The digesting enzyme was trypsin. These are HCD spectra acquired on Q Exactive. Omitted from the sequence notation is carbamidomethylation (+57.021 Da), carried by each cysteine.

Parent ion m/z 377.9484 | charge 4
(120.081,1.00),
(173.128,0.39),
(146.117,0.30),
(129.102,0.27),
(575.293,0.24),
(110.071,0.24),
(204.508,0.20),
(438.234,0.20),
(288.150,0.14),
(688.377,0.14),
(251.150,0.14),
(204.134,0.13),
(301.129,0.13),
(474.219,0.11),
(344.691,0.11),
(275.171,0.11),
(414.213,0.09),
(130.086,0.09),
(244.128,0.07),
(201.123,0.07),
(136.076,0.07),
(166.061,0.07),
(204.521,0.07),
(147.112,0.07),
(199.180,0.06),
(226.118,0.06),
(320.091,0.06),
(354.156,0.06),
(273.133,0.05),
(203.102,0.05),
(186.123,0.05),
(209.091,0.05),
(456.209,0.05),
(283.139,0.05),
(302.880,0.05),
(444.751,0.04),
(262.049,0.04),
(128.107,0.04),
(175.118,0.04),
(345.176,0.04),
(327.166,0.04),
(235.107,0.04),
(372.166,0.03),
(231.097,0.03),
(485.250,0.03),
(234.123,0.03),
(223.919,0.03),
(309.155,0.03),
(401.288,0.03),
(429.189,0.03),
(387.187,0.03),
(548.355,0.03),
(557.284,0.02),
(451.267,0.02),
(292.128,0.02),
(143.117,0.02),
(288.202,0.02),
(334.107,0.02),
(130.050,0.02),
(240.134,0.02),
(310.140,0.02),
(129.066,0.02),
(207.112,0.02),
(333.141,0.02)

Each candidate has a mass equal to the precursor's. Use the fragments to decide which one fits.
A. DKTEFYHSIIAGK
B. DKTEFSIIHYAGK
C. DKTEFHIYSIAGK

B = DKTEFSIIHYAGK. Matched b and y ions by option: 7 for A, 12 for B and 7 for C.

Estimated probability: 0.99
Assigned peaks:
- 120.081: imm(F)
- 173.128: internal SI-CO
- 129.102: y1-H2O
- 575.293: y5
- 110.071: imm(H)
- 438.234: y4
- 288.150: y5++
- 688.377: y6
- 251.150: internal IH
- 204.134: y2
- 301.129: internal HY
- 474.219: b4
- 344.691: y6++
- 275.171: y3
- 414.213: internal IHY
- 130.086: y1-NH3
- 244.128: b2
- 201.123: internal SI
- 136.076: imm(Y)
- 147.112: y1
- 226.118: b2-H2O
- 273.133: internal HY-CO
- 203.102: internal TE-CO
- 186.123: y2-H2O
- 456.209: b4-H2O
- 444.751: y8++
- 345.176: b3
- 327.166: b3-H2O
- 235.107: internal FS
- 372.166: internal HYA
- 231.097: internal TE
- 485.250: internal IHYA
- 429.189: internal HYAG
- 451.267: internal SIIH
- 292.128: internal YAG
- 129.066: internal AG
- 207.112: internal FS-CO